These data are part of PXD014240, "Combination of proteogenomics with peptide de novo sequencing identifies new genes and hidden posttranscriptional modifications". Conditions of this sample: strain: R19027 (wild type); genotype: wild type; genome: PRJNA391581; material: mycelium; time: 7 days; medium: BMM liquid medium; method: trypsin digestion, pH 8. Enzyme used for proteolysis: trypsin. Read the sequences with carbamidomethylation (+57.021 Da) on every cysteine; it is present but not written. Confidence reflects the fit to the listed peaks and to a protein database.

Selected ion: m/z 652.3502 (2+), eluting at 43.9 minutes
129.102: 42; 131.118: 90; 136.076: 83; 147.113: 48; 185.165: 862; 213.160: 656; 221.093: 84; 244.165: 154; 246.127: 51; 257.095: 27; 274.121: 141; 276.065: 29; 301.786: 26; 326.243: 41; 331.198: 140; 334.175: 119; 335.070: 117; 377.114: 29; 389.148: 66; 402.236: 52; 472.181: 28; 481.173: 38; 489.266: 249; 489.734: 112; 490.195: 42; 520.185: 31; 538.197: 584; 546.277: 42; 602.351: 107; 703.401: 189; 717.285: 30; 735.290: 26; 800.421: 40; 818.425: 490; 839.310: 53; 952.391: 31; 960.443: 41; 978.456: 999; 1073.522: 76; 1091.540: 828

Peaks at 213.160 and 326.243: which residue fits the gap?
A difference of 113.083 is observed; it matches leucine or isoleucine (L/I), residue mass 113.084.

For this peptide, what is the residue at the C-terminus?
That is lysine (K).

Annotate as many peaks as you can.
  147.113 y1 +K
  244.165 y2 +P
  331.198 y3 +S
  402.236 y4 +A
  489.266 y5 +S
  602.351 y6 +I
  703.401 y7 +T
  818.425 y8 +D
  978.456 y9 +C
  489.734 y9²⁺
  1091.540 y10 +I
  546.277 y10²⁺
  213.160 b2 +LV
  326.243 b3 +I
  129.102 y1-H2O
  800.421 y8-H2O
  960.443 y9-H2O
  1073.522 y10-H2O
  185.165 a2
  246.127 internal IC-CO
  274.121 internal IC
  276.065 internal CD
  377.114 internal CDT
  389.148 internal ICD
  490.195 internal ICDT

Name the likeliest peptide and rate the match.
LVICDTISASPK
Conf.: firm